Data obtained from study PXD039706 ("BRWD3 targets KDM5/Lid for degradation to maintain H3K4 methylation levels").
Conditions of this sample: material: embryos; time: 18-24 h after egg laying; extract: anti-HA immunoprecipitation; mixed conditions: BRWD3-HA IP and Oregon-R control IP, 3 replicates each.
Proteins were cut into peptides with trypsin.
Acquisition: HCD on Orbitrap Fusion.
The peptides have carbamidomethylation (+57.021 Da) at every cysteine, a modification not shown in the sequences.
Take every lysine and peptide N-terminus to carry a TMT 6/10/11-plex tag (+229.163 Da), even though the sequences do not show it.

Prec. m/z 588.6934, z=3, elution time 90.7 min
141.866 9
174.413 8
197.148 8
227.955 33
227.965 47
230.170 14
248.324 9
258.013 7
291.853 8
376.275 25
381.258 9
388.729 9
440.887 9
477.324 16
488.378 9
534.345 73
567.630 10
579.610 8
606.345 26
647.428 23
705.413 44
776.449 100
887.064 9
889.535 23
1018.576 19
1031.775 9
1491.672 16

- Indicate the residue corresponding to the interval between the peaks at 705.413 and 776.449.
  The residue matching the gap of 71.036 is alanine (A), residue mass 71.037.

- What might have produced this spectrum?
  #1 AFGTVALEVLGTK	99%

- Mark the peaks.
  776.45 b6
534.35 y3
705.41 b5
606.35 b4
376.28 y1
647.43 y4
889.54 b7
1018.58 b8
477.32 y2
230.17 tag ion